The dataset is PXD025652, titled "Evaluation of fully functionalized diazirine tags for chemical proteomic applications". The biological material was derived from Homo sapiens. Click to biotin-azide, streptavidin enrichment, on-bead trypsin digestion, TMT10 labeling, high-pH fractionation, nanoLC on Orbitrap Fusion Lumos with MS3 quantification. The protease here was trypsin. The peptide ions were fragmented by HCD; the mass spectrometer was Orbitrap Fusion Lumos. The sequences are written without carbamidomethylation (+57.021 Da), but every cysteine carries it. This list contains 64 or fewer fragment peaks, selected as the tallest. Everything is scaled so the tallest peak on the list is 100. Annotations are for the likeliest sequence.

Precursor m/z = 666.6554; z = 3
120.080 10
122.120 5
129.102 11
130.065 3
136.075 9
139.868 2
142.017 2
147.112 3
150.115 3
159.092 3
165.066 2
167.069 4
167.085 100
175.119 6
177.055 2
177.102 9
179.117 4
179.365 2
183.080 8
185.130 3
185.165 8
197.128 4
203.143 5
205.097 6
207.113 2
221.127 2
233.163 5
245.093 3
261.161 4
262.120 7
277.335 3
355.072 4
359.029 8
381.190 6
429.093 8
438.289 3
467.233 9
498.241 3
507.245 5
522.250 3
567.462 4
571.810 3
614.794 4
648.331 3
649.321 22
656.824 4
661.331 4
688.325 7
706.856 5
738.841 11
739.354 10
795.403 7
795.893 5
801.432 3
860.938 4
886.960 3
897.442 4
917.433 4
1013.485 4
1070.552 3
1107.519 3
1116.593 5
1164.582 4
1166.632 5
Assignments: 175.119 y1 +R, 1013.485 y9, 507.245 y9(2+), 614.794 y11(2+) +TN, 688.325 y12(2+) +F, 738.841 y13(2+) +T, 795.403 y14(2+) +I, 897.442 y16(2+) +GF, 205.097 b2 +GF, 262.120 b3 +G, 498.241 y9-H2O(2+), 1164.582 y11-CH4SO, 177.102 a2, 120.080 Imm-F
Peptide: GFGFITFTNPEHASVAM[Oxidation]R (90%)
PTMs: oxidation on M17 | Mass error: -1.1 ppm | Matched intensity: 21% | Backbone bonds with an ion: 8 of 17 | Protein match: RNA-binding protein 3 (RBM3, P98179) | Species: Homo sapiens | Observed mass: 1996.944 Da | Order not shown by the fragments: G1-F2, T8-N9, P10-M17